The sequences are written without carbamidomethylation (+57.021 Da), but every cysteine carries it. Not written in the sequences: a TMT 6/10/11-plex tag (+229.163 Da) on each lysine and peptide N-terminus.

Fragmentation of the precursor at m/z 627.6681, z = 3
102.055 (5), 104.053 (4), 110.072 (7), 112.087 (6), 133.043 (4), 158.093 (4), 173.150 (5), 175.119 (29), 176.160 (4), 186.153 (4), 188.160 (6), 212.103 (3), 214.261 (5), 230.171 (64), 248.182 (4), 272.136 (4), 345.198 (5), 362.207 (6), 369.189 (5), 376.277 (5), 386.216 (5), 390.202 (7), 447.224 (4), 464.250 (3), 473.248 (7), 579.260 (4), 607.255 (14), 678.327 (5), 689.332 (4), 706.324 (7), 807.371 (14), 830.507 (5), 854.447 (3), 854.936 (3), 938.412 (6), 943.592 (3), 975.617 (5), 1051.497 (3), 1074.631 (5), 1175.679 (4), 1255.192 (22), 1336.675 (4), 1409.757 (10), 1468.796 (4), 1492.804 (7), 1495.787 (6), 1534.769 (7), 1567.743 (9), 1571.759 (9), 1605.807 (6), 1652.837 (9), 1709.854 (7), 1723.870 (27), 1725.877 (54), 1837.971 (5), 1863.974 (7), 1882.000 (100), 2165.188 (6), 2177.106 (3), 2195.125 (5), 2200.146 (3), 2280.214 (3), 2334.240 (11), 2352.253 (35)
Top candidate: CGCVTMLKSPNR [99%]
Mods: only the fixed ones
Calculated monoisotopic mass: 1879.9836 Da
Mass error: -0.6 ppm
Matched intensity: 35%
Measured neutral mass: 1879.982 Da
Order not fixed by the main ion series: P10-N11
Interpreted peaks:
175.119	y1
386.216	y3
473.248	y4
830.507	y5
943.592	y6
1074.631	y7
1175.679	y8
390.202	b1
447.224	b2
607.255	b3
706.324	b4
807.371	b5
938.412	b6
1051.497	b7
1495.787	b9
158.093	y1-NH3
272.136	y2-NH3
369.189	y3-NH3
362.207	a1
579.260	a3
678.327	a4
104.053	imm(M)
112.087	imm(R-NH3)
133.043	imm(C(cam))
230.171	cleaved tag

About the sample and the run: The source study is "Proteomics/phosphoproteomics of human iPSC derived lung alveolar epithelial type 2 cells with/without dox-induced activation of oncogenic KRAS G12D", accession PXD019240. The sample was taken from Homo sapiens. Experimental condition: strain: iPSC line with NKX2-1 GFP and SFTPC tdTomato reporters; material: iPSC-derived alveolar epithelial type 2 cells; genotype: doxycycline-inducible KRAS G12D in AAVS1; extract: whole proteome; tmt mix: doxycycline vs vehicle. The enzyme used for digestion was trypsin. Source instrument: Q Exactive HF-X. Fragment m/z values are singly charged equivalents where a charge could be assigned, and as recorded otherwise.